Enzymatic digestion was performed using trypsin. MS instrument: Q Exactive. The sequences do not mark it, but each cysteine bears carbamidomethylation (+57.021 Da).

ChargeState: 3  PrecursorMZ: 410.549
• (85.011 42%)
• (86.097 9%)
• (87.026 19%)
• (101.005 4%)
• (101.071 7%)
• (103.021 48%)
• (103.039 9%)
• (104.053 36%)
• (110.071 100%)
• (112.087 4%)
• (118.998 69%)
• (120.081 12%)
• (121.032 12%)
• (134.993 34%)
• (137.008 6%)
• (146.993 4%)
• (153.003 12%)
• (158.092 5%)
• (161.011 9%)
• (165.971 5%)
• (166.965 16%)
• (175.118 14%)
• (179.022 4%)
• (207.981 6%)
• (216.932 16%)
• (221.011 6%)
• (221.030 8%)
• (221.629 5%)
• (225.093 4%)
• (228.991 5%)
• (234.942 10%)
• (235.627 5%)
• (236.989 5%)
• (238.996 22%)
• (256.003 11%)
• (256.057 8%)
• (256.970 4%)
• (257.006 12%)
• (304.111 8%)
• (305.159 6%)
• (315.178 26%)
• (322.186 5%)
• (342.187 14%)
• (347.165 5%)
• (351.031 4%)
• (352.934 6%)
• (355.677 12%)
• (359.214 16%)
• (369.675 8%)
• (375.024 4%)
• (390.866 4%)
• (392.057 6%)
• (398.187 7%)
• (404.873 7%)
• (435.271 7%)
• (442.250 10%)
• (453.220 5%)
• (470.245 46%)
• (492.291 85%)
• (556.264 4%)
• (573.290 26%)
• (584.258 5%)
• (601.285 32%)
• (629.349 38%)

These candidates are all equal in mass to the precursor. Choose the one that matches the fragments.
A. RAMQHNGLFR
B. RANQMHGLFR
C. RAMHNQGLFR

B (RANQMHGLFR).

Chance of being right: 0.99
Fragment annotation:
110.071 Imm-H
492.291 y_4
470.245 b_4
629.349 y_5
104.053 Imm-M
601.285 b_5
573.290 a_5
315.178 y_5^2
175.118 y_1
342.187 b_3
120.081 Imm-F
442.250 a_4
86.097 Imm-L/I
369.675 b_6^2
435.271 y_3
404.873 precursor-NH3^3
398.187 b_7^2
101.071 Imm-Q
305.159 y_2-NH3
158.092 y_1-NH3
322.186 y_2
453.220 b_4-NH3
235.627 b_4^2
584.258 b_5-NH3
112.087 Imm-R-NH3